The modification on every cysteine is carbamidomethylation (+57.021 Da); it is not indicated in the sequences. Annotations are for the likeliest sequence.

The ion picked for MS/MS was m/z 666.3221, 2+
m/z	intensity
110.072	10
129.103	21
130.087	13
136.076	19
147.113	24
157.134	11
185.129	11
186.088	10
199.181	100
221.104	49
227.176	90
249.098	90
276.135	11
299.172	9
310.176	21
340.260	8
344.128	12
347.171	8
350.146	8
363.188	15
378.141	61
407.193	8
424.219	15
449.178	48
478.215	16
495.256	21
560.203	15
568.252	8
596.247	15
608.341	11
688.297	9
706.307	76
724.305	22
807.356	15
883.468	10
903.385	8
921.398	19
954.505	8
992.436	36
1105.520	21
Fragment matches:
m/z 147.113: y1
m/z 310.176: y2
m/z 424.219: y3
m/z 495.256: y4
m/z 608.341: y5
m/z 883.468: y7
m/z 954.505: y8
m/z 249.098: b2
m/z 378.141: b3
m/z 449.178: b4
m/z 596.247: b5
m/z 724.305: b6
m/z 129.103: y1-H2O
m/z 130.087: y1-NH3
m/z 407.193: y3-NH3
m/z 221.104: a2
m/z 350.146: a3
m/z 568.252: a5
m/z 157.134: IA-CO internal
m/z 185.129: IA internal
m/z 186.088: AN internal
m/z 276.135: FQ internal
m/z 299.172: IAN internal
m/z 347.171: AFQ internal
m/z 110.072: imm. H
m/z 136.076: imm. Y
Proposed peptide: (pyro)-QHEAFQIANYK
Assignment confidence: 0.99
Modifications: cyclisation to pyroglutamate on the N-terminus
Elemental formula: C61H86N16O18
Calculated monoisotopic mass: 1330.6306 Da
Bonds covered: 9 of 10
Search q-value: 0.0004
Measured neutral mass: 1330.630 Da

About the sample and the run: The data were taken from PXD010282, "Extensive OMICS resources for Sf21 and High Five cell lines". Organisms in this study: Spodoptera frugiperda and Trichoplusia ni. The sample: strain: Sf21; material: cells; extract: tryptic peptides, high pH reversed-phase prefractionated; method: MaxQuant Andromeda peak list, HCD FTMS. For digestion, trypsin was used. Fragment peaks have been charge-reduced to 1+ wherever their charge could be determined.